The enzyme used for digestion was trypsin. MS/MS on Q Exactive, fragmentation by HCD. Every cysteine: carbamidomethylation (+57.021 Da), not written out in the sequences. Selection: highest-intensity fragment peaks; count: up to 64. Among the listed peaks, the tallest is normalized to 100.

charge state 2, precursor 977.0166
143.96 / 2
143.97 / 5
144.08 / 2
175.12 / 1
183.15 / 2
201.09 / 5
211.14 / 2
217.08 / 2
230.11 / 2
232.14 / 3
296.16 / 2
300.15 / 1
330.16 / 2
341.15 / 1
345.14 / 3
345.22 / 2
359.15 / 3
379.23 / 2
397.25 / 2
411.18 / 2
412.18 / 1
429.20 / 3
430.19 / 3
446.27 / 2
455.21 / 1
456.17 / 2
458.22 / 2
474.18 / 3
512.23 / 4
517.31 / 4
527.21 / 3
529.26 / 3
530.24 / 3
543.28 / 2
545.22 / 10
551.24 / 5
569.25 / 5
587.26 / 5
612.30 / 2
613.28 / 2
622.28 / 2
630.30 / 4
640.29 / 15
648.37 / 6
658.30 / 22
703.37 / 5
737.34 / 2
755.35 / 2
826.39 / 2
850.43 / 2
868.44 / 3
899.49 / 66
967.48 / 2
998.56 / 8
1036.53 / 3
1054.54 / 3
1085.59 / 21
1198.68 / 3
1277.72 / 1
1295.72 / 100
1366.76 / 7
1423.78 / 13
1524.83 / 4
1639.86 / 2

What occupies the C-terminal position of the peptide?
Arginine, symbol R.

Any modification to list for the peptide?
Modifications to report: none.

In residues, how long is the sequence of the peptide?
Its length is 20 residues.

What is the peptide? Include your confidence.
{"EALDTGSPIAVPVGEATLGR": 0.99}

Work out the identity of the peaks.
175.12 is y1, 232.14 is y2, 345.22 is y3, 446.27 is y4, 517.31 is y5, 703.37 is y7, 899.49 is y9, 998.56 is y10, 1366.76 is y14, 1423.78 is y15, 1524.83 is y16, 1639.86 is y17, 201.09 is b2, 429.20 is b4, 530.24 is b5, 587.26 is b6, 1054.54 is b11, 296.16 is b3-18, 411.18 is b4-18, 512.23 is b5-18, 569.25 is b6-18, 1036.53 is b11-18, 300.15 is int ALD, 330.16 is int LDT, 359.15 is int GEAT